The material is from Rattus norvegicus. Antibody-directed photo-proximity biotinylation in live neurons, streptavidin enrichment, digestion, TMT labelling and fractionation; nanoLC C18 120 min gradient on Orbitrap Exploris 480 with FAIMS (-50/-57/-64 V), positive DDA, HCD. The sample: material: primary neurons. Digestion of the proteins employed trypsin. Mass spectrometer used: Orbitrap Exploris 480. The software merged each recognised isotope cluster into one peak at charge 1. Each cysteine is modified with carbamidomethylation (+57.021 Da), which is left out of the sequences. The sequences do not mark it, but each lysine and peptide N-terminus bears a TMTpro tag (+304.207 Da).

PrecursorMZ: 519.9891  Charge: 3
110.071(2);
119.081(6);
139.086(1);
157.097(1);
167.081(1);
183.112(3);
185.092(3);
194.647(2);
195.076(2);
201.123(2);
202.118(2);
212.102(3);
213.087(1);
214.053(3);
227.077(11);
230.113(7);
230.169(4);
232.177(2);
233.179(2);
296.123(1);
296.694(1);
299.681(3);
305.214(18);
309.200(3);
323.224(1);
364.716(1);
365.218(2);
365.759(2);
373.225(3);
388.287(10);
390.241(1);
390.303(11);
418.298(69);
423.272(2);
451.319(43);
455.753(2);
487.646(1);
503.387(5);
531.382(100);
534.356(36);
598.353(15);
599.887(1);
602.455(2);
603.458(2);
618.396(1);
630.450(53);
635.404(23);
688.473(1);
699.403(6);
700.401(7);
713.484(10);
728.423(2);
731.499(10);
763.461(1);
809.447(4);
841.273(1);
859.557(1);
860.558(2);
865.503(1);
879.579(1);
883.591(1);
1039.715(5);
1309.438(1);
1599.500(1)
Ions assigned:
y(1) +K: 451.319
y(2) +M[Oxidation]: 598.353
y(2)(2+): 299.681
y(3) +T: 699.403
b(1) +L: 418.298
b(2) +I: 531.382
b(3) +V: 630.450
b(4) +T: 731.499
b(5) +Q: 859.557
y(2)-CH4SO: 534.356
y(3)-CH4SO: 635.404
y(4)-CH4SO: 763.461
y(4)-H2O: 809.447
y(5)-H2O(2+): 455.753
b(4)-H2O: 713.484
a(1): 390.303
a(2): 503.387
a(3): 602.455
internal-VT-H2O: 183.112
internal-VT: 201.123
internal-TQ-CO: 202.118
internal-TQ-H2O: 212.102
internal-TQ: 230.113
intact tag: 305.214
Proposed sequence: LIVTQTM[Oxidation]K
Confidence: high, 99%
Modified residues: oxidation on M7; Elemental formula: C57[13C]14H126N12[15N]4O19S; Monoisotopic mass: 1556.9457 Da; Error: -0.1 ppm; Explained intensity: 81%; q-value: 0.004; Protein match: Beta-lactoglobulin (LGB, P02754); Taxon: Bos taurus; Measured neutral mass: 1556.945 Da; Specificity: one end was not made by the enzyme; Order taken from the database: none